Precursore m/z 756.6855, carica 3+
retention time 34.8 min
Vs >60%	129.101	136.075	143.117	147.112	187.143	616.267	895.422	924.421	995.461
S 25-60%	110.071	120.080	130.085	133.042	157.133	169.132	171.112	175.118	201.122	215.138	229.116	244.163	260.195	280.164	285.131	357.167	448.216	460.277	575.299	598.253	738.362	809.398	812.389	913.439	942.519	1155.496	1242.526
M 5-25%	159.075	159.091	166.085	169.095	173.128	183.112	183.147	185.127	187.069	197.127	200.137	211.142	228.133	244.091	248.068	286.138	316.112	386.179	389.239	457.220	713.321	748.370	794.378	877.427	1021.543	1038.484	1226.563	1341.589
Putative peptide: FHTTEPVTLSC(cam)ADAYDAELK (0.99)
Modified residues: carbamidomethylation on C11
Calculated mass: 2267.0416 Da
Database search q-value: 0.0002
Order not fixed by the main ion series: F1-H2, T4-E5
Annotated peaks: 110.071 imm H | 120.080 imm F | 129.101 y1-H2O | 130.085 y1-NH3 | 133.042 imm C(cam) | 136.075 imm Y | 147.112 y1 | 159.075 int AD-CO | 169.132 int PV-CO | 173.128 int VT-CO | 183.112 int VT-H2O | 187.069 int AD | 187.143 int TL-CO | 197.127 int PV | 201.122 int VT | 215.138 int TL | 248.068 int SC(cam) | 260.195 y2 | 285.131 b2 | 316.112 int DAE | 357.167 b6++ | 386.179 b3 | 389.239 y3 | 448.216 b8-H2O++ | 457.220 b8++ | 460.277 y4 | 575.299 y5 | 598.253 b5-H2O | 616.267 b5 | 713.321 b6 | 738.362 y6 | 794.378 b7-H2O | 809.398 y7 | 812.389 b7 | 895.422 b8-H2O | 913.439 b8 | 924.421 y8 | 995.461 y9 | 1155.496 y10 | 1242.526 y11

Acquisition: Cleavage enzyme: trypsin. These are HCD spectra acquired on Orbitrap Exploris 480.